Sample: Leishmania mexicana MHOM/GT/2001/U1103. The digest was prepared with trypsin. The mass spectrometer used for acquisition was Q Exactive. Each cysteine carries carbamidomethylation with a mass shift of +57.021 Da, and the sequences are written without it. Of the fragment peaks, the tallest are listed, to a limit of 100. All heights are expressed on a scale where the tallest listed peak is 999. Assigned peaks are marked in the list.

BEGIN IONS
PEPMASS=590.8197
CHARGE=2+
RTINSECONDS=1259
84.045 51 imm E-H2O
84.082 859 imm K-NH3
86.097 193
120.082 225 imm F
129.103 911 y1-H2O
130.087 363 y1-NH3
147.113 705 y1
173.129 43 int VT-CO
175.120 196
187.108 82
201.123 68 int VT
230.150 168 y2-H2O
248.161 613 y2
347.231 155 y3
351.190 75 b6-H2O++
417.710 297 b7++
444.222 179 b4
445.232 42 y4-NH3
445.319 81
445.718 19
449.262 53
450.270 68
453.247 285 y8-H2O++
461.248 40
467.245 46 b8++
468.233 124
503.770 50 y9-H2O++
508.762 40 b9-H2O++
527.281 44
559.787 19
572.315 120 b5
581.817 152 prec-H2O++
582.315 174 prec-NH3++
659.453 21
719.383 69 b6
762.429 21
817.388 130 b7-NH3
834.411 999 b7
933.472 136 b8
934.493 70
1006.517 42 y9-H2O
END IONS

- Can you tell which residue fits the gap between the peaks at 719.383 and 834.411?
  Here the gap is 115.028, a match for aspartate (D) with its residue mass of 115.027.

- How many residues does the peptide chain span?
  The peptide has 10 residues.

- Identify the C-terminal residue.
  It is lysine (K).

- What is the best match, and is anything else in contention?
  RTGEKFDVTK
Estimated confidence: secure, 99%

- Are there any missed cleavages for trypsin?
  Yes; the enzyme missed 2, after R1 and K5.